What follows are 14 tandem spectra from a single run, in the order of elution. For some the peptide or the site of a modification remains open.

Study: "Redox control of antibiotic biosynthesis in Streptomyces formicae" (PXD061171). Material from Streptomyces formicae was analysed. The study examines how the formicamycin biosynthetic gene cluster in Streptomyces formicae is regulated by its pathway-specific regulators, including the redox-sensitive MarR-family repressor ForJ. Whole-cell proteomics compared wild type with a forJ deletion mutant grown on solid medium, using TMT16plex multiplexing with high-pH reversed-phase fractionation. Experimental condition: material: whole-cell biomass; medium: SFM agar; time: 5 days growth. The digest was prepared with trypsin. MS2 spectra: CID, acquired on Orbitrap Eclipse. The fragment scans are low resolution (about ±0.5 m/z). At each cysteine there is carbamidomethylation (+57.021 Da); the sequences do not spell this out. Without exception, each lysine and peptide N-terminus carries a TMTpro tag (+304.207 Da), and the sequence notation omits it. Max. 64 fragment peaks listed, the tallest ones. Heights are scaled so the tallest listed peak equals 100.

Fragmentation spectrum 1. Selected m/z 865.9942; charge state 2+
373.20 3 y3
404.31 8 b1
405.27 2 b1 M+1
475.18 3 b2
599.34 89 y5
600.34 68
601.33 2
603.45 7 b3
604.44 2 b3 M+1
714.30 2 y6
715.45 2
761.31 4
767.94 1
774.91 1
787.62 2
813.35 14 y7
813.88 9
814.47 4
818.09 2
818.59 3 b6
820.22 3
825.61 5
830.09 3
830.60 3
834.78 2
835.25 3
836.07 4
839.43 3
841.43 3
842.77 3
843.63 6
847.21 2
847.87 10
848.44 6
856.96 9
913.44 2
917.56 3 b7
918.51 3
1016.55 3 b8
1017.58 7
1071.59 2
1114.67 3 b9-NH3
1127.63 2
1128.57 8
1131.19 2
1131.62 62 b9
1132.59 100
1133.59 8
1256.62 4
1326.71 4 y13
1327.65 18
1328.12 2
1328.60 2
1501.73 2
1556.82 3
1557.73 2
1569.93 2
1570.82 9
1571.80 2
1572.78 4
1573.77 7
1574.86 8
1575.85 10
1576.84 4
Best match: VAQGGTVVDPEVVR as its M+1 isotope (high, 99%)
Bonds covered: 8 of 13
Source protein: Putative two-component system response regulator (KY5_2981c, A0A291Q8G9)
Species: Streptomyces formicae

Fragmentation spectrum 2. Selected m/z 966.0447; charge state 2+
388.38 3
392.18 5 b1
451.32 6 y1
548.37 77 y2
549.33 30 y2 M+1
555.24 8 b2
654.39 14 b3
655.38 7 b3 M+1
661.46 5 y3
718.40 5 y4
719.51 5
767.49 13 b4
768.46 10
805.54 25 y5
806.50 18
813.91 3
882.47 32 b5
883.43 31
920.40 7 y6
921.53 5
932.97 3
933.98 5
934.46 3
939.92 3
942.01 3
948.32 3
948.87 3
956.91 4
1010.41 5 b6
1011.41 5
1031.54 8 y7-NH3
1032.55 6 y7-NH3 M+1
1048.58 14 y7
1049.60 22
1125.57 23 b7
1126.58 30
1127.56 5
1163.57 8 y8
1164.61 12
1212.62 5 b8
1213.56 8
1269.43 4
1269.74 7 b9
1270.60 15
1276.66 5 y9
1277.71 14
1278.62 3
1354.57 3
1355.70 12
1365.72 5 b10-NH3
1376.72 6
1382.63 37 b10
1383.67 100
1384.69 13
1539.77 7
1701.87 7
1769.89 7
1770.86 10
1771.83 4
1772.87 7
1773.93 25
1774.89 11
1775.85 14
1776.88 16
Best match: SYVLDQDSGLPK as its M+1 isotope (high, 98%)
Bonds covered: 11 of 11
Source protein: DNA ligase (ligA, A0A291QFV7)
Species: Streptomyces formicae

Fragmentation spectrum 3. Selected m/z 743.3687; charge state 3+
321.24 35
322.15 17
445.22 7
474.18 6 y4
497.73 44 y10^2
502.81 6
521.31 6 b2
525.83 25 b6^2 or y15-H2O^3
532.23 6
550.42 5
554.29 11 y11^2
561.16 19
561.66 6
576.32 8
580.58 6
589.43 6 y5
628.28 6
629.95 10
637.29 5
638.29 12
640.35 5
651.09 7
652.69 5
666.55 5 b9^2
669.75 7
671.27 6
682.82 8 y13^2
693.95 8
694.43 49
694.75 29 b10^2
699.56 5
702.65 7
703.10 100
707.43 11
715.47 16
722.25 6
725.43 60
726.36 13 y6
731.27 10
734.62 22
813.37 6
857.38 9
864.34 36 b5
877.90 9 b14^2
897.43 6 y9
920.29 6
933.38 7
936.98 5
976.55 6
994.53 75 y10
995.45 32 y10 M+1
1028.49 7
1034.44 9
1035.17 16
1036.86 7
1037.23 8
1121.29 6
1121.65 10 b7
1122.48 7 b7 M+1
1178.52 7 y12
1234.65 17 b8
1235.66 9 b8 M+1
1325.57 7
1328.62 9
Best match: TDN[Deamidated]DLWALPGGGHDIGER (fairly high, 90%)
Precursor error: +0.6 ppm
Bonds covered: 10 of 17
Source protein: MutT-like protein (KY5_2559c, A0A291Q7V8)
Species: Streptomyces formicae

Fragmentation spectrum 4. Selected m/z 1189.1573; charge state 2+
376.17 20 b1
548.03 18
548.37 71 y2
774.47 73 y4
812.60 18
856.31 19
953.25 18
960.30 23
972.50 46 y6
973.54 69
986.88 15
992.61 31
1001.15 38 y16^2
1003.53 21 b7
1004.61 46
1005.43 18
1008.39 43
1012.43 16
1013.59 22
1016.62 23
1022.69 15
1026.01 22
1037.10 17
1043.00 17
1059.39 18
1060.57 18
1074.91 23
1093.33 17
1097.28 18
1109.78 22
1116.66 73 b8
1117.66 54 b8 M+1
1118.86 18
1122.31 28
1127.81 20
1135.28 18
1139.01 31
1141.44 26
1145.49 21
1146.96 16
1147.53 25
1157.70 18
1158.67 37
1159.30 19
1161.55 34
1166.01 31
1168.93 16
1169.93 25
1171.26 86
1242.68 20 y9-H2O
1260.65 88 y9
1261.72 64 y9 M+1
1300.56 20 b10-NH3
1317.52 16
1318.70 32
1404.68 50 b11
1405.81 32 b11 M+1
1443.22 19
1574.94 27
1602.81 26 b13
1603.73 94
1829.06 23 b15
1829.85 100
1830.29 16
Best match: APSGWTVISNSPTPEPK as its M+1 isotope (fairly high, 90%)
Bonds covered: 6 of 16
Source protein: Aminopeptidase N (KY5_2782, A0A291Q7N3)
Species: Streptomyces formicae

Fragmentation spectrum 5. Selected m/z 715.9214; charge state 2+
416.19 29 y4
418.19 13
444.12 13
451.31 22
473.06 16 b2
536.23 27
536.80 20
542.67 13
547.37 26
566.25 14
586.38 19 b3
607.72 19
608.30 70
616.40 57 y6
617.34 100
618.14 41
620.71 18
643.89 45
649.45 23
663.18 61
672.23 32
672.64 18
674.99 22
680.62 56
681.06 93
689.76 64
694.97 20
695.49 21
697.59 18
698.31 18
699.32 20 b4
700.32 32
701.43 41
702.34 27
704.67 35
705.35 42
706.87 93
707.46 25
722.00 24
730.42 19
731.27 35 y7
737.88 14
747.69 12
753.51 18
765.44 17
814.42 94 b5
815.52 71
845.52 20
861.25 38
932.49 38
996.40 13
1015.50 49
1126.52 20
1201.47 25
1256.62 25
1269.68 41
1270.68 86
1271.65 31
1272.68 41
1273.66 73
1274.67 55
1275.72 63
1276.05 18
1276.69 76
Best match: PALLDAEGALR as its M+1 isotope (very low, 25%) / LPAGSLPDVTR as its M+1 isotope (very low, 20%)
The fragments do not clearly separate these candidates.

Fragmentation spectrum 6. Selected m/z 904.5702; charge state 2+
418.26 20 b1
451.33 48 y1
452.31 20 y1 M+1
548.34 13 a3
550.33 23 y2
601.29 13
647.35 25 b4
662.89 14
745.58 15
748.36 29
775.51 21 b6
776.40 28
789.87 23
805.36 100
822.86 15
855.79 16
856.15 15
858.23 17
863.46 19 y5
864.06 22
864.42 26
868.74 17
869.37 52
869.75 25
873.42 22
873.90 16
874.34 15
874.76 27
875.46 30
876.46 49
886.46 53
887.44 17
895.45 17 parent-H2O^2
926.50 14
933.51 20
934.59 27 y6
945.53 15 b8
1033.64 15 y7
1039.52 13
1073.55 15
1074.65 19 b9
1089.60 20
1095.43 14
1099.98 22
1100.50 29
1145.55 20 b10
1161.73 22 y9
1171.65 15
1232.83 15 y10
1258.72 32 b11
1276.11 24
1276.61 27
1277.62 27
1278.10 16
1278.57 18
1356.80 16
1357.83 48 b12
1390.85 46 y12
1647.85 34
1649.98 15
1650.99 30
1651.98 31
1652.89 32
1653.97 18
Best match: ISAAGAVAQ[Deamidated]ALVK (fairly high, 85%)
Precursor error: +10.7 ppm
Bonds covered: 10 of 12
Source protein: DUF3592 domain-containing protein (KY5_1948c, A0A291Q630)
Species: Streptomyces formicae

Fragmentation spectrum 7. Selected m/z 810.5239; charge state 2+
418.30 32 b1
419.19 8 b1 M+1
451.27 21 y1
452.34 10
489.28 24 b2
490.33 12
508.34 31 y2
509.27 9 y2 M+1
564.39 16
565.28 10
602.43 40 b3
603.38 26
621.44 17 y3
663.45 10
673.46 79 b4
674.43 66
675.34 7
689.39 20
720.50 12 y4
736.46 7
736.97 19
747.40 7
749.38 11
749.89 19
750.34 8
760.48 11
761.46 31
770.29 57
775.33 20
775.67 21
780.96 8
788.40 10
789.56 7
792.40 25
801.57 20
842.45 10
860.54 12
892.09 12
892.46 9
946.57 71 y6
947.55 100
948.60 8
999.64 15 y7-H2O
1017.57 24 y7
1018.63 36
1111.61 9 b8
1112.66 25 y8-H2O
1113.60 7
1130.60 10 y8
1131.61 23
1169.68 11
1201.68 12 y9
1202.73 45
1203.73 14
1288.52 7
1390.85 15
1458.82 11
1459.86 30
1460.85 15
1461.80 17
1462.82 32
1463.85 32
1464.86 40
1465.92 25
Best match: LALAPEVLGK as its M+1 isotope (high, 99%)
Bonds covered: 8 of 9
Source protein: Glycerate kinase (KY5_6775, A0A291QK16)
Species: Streptomyces formicae

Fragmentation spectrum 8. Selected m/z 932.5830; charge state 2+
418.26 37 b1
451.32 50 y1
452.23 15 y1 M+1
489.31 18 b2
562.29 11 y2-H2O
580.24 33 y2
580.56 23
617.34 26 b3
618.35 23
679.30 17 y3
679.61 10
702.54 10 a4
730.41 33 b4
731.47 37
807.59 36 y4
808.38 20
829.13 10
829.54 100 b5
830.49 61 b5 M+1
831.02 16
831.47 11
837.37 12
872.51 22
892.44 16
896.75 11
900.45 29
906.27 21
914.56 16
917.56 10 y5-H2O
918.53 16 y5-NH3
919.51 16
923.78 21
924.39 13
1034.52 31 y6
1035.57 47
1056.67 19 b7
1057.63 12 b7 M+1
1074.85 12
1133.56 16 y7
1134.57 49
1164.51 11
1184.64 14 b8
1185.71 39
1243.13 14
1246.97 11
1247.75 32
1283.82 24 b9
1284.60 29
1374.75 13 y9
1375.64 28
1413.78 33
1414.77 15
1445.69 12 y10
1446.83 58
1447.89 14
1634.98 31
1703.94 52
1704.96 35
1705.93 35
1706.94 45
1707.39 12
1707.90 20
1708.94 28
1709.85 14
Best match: IAQLVVQQVEK as its M+1 isotope (fairly high, 95%)
Bonds covered: 9 of 10
Source protein: Deoxyuridine 5'-triphosphate nucleotidohydrolase (dut, A0A291QHV0)
Species: Streptomyces formicae

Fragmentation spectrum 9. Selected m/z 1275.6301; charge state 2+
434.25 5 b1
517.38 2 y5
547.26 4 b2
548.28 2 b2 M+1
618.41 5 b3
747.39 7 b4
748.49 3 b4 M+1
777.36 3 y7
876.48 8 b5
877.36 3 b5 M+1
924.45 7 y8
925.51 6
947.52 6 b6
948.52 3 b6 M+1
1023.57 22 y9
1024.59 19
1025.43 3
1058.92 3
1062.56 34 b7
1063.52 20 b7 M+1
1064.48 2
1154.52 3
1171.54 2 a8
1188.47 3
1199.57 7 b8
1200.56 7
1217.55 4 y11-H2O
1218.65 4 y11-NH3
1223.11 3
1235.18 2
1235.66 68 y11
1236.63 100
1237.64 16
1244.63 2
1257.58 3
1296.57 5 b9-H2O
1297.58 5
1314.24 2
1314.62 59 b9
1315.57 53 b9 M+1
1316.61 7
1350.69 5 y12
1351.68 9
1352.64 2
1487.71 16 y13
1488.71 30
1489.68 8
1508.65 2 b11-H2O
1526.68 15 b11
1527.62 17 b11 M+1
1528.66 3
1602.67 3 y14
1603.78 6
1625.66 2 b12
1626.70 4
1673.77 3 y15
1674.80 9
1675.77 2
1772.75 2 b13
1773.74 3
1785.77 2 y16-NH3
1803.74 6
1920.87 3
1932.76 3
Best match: ELAEEADHDPDVFFLGVADR as its M+1 isotope (high, 99%)
Bonds covered: 13 of 19
Source protein: Isopenicillin N-epimerase (KY5_0714, A0A291Q2A3)
Species: Streptomyces formicae

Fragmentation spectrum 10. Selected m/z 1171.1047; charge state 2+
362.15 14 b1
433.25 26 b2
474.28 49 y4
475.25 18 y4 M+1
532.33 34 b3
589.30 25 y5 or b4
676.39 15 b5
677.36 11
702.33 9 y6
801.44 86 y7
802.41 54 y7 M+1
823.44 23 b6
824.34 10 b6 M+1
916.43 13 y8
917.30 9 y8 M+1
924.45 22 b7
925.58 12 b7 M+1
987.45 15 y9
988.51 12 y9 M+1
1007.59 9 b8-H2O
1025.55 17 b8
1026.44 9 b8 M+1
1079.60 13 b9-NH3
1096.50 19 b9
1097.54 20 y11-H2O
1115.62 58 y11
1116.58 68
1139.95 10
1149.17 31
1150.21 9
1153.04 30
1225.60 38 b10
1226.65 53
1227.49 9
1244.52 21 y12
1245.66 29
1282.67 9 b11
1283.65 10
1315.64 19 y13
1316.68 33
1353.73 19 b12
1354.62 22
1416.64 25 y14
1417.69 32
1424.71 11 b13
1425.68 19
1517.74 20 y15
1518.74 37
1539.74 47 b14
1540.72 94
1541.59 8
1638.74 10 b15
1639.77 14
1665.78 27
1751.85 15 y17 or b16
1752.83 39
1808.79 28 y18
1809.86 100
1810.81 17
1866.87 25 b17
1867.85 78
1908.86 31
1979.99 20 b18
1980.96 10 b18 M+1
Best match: GAVGSFTTAEGAADVLDLADR as its M+1 isotope (high, 99%)
Bonds covered: 16 of 20
Source protein: Hydrolase, alpha/beta fold family (KY5_6285c, A0A291QIM4)
Species: Streptomyces formicae

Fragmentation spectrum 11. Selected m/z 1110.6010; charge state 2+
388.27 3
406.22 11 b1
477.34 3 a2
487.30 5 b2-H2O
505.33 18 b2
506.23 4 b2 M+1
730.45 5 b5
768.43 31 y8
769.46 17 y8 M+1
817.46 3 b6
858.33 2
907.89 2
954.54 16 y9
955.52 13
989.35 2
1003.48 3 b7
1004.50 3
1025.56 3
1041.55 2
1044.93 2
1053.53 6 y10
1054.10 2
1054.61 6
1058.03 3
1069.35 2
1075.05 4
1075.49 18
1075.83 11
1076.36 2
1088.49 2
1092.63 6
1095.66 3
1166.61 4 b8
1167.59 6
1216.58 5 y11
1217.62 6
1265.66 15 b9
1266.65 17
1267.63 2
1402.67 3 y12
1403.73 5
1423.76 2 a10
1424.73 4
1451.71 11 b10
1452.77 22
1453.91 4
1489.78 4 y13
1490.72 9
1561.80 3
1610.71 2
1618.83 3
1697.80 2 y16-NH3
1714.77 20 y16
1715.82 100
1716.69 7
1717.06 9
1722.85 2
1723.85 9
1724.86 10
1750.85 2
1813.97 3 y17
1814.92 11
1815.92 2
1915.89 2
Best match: TVPGASWYVWPGGSPVVR as its M+1 isotope (fairly high, 90%)
Bonds covered: 8 of 17
Source protein: DUF3806 domain-containing protein (KY5_6688, A0A291QJM2)
Species: Streptomyces formicae

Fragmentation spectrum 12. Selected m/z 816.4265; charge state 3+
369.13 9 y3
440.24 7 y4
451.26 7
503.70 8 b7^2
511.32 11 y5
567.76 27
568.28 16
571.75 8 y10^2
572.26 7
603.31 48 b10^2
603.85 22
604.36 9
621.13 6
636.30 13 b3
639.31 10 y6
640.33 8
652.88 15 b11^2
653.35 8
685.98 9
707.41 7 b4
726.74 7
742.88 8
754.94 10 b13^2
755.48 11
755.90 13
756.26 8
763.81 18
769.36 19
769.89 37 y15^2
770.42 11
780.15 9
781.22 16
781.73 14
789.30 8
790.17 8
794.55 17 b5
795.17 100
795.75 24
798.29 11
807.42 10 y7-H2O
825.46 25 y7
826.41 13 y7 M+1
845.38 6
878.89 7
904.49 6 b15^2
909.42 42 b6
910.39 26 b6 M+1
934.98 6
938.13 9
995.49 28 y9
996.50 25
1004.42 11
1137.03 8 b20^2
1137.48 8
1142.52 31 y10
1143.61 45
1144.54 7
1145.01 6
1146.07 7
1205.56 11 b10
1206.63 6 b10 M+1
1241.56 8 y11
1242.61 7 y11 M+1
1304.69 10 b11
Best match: M[Oxidation]AIASDPAGAVFGIWQAAGHR as its M+1 isotope (high, 99%)
Bonds covered: 15 of 20
Source protein: SgaA-like protein (KY5_5982c, A0A291QGR2)
Species: Streptomyces formicae

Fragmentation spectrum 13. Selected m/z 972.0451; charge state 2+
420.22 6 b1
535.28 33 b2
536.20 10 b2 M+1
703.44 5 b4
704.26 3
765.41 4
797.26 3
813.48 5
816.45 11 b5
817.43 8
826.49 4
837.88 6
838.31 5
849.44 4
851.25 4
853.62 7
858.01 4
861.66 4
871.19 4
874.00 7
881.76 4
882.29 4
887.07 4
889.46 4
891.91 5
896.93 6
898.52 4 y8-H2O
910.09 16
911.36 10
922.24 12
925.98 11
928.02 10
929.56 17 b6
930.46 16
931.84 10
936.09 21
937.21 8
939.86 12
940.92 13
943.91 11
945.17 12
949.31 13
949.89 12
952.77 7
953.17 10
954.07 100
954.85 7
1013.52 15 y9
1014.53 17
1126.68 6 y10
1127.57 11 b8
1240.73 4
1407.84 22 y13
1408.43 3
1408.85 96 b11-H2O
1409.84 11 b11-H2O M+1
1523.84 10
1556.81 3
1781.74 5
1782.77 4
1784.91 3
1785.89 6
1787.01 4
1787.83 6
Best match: DDPALLPTAVEEVLR as its M+1 isotope (medium, 70%)

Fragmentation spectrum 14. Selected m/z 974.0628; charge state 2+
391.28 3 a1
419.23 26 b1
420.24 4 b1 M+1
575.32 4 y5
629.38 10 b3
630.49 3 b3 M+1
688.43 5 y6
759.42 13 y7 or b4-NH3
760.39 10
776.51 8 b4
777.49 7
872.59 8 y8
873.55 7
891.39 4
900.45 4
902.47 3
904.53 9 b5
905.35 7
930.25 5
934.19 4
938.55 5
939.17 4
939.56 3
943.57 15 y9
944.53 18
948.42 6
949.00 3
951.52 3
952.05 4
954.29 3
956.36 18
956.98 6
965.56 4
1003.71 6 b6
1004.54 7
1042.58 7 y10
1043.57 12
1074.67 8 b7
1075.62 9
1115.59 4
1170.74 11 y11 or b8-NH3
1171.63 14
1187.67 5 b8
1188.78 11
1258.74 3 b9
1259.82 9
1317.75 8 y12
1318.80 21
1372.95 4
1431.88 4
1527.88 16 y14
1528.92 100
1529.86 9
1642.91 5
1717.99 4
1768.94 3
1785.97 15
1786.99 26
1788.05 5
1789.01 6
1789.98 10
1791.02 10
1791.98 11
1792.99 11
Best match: NPLFQVALALNNTAR as its M+1 isotope (high, 98%)
Bonds covered: 9 of 14
Source protein: Siderophore biosynthesis non-ribosomal peptide synthetase modules, Bacillibactin synthetase component F (KY5_0657c, A0A291Q2F5)
Species: Streptomyces formicae